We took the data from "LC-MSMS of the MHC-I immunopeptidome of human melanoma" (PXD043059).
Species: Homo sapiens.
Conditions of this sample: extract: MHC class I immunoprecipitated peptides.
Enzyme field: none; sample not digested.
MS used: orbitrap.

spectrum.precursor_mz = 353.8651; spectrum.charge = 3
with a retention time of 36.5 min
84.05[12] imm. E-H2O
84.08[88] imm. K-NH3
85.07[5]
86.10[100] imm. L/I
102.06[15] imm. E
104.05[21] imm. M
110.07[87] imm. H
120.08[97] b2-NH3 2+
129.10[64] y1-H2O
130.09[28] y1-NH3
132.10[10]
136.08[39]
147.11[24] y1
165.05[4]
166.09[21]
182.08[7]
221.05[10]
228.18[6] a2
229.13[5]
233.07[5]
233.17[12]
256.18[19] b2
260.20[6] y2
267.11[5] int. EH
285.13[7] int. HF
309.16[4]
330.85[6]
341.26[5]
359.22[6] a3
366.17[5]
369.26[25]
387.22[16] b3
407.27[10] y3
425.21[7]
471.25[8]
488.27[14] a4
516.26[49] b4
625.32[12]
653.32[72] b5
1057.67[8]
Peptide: RVMEHFIK [very high, 99%]
Calculated mass: 1058.5695 Da | Precursor mass error: +3.7 ppm | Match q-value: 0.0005 | Stretches of unproven order: R1-V2